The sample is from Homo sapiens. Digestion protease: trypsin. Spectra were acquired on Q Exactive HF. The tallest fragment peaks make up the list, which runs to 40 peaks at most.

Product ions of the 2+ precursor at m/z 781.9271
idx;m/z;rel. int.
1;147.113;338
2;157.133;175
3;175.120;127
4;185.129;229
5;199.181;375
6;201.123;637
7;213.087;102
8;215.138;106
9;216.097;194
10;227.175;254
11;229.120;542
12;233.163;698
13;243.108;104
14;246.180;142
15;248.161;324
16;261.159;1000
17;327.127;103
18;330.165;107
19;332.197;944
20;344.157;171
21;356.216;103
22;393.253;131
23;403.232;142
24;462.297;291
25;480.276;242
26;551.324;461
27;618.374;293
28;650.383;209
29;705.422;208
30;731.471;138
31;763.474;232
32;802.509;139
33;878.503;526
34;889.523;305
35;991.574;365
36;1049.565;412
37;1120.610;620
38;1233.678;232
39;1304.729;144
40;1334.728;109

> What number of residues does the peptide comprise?
Its length is 14 residues.

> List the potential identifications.
1. VETNQLDLVASFVK (prob. 99%)

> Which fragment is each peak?
y1 = 147.113; a2 = 201.123; b2 = 229.120; y2 = 246.180; b3 = 330.165; int TNQ = 344.157; y3 = 393.253; y4 = 480.276; y5 = 551.324; y6 = 650.383; y7 = 763.474; y8 = 878.503; y9 = 991.574; y11 = 1233.678; y12 = 1334.728

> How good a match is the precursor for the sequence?
With a calculated m/z of 781.9249, the error comes to +2.9 ppm.

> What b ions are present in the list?
b2 and b3.

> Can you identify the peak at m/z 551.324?
m/z 551.324: y5, the last 5 residues (ASFVK), charge 1+.